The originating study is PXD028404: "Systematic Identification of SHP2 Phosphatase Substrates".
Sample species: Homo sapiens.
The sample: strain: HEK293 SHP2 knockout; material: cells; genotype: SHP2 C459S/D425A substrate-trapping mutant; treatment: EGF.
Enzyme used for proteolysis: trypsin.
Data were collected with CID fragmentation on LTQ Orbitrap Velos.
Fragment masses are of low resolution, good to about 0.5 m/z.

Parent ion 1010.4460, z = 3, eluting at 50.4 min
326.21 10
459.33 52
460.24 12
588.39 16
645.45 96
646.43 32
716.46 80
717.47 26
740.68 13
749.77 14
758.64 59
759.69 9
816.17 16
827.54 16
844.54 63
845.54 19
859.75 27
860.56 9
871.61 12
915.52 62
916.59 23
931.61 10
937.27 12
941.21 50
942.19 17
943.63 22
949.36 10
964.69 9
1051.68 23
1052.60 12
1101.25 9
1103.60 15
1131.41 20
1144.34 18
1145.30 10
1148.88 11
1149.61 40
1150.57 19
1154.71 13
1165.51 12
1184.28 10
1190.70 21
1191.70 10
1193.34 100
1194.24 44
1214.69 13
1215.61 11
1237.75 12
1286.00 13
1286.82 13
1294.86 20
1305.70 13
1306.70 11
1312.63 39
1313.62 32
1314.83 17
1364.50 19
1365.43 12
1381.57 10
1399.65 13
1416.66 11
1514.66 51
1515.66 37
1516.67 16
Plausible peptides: {"IAPC[Carbamidomethyl]PS[Phospho]QDSLYSDPLDSTSAQAGEGVQR": "95%"}
Theoretical neutral mass: 3028.3121 Da; Bond coverage: 16 of 27; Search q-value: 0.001; Species: Homo sapiens
Interpreted peaks:
y4: 459.33
y4 M+1: 460.24
y5: 588.39
y6: 645.45
y6 M+1: 646.43
y7: 716.46
y7 M+1: 717.47
y15^2+: 758.64
y16^2+: 816.17
y8-NH3: 827.54
y8: 844.54
y8 M+1: 845.54
y17^2+: 859.75
b16-H3PO4^2+: 871.61
y9: 915.52
y9 M+1: 916.59
y18^2+: 941.21
b8: 949.36
y11: 1103.60
b22-H3PO4^2+: 1144.34
b10: 1149.61
b10 M+1: 1150.57
b22-H2O^2+: 1184.28
y12: 1190.70
y12 M+1: 1191.70
b22^2+: 1193.34
b11-H3PO4: 1214.69
b11-H3PO4 M+1: 1215.61
y24^2+: 1294.86
y13: 1305.70
y13 M+1: 1306.70
b11: 1312.63
b11 M+1: 1313.62
b26^2+: 1364.50
b12-H2O: 1381.57
b12: 1399.65
b13-H3PO4: 1416.66
b13: 1514.66
b13 M+1: 1515.66